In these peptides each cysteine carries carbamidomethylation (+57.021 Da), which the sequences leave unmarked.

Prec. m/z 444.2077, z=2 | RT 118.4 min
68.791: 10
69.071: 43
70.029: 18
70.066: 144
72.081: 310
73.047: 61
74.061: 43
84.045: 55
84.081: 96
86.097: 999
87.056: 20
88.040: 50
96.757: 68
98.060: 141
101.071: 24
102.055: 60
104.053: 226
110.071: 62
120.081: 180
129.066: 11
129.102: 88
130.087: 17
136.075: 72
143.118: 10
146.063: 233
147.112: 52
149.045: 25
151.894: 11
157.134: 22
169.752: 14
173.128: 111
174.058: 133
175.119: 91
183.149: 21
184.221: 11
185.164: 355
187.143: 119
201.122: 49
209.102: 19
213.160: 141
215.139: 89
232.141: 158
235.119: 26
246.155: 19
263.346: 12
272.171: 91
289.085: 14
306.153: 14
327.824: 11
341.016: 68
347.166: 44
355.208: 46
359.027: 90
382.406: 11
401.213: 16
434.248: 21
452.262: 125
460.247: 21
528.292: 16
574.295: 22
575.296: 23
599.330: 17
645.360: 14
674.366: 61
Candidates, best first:
#1 (ac)-MDFPHAK (0.99)
Modified residues: acetylation on the N-terminus
Mass error: +0.1 ppm
Intensity explained: 30%
Bonds covered: 5 of 6
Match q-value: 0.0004
Protein: Calcium-transporting ATPase (TRIADDRAFT_28963, B3S4L8)
Residues: 1-7
Observed mass: 886.401 Da
Residues whose order the peaks leave open: H5-A6
Ions assigned: 147.112 -> y1; 355.208 -> y3; 452.262 -> y4; 599.330 -> y5; 174.058 -> b1; 289.085 -> b2; 129.102 -> y1-H2O; 130.087 -> y1-NH3; 201.122 -> y2-NH3; 434.248 -> y4-H2O; 146.063 -> a1; 306.153 -> PHA internal; 70.066 -> Imm-P; 84.081 -> Imm-K-NH3; 88.040 -> Imm-D; 104.053 -> Imm-M; 110.071 -> Imm-H; 120.081 -> Imm-F

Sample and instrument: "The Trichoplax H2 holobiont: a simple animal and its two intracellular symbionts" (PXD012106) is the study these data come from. Species of origin: Trichoplax sp. H2. Experimental condition: material: whole animals. Protein cleavage by trypsin. Data were collected with HCD fragmentation on Q Exactive.